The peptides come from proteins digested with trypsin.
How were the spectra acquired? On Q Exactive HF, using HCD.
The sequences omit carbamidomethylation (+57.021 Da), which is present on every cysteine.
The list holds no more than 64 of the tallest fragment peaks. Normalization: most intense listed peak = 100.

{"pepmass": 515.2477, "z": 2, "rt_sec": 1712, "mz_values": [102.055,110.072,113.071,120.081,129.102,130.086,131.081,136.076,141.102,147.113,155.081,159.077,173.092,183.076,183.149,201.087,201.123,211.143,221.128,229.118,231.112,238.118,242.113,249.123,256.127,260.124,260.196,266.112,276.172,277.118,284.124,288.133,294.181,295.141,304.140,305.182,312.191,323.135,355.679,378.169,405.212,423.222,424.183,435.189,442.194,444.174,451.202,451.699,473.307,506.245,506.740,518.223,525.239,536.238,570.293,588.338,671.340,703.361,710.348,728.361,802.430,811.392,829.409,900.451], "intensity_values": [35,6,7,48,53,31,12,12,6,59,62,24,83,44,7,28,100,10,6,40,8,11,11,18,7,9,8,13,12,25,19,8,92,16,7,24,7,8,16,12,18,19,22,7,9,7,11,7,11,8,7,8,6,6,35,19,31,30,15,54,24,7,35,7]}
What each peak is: 102.055 = a1, 120.081 = immonium F, 129.102 = y1-H2O, 130.086 = y1-NH3, 131.081 = internal TG-CO, 147.113 = y1, 159.077 = internal TG, 173.092 = a2, 183.076 = b2-H2O, 201.087 = b2, 221.128 = internal TF-CO, 231.112 = internal TF-H2O, 242.113 = internal TGT-H2O, 249.123 = internal TF, 260.124 = internal TGT, 276.172 = y2-H2O, 277.118 = internal FE, 284.124 = b3-H2O, 294.181 = y2, 355.679 = y6-H2O(2+), 405.212 = y3-H2O, 423.222 = y3, 435.189 = internal GTFE, 442.194 = b5-H2O, 506.245 = prec-H2O(2+), 506.740 = prec-NH3(2+), 570.293 = y4, 671.340 = y5, 710.348 = y6-H2O, 728.361 = y6, 811.392 = y7-H2O, 829.409 = y7, 900.451 = y8
Call: EATGTFEFK (near certain)
Mods: none
Formula: C47H68N10O16
Monoisotopic mass: 1028.4815 Da
Precursor mass error: -0.6 ppm
Intensity explained: 63%
Bonds covered: 8 of 8
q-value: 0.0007
Order not fixed by the main ion series: none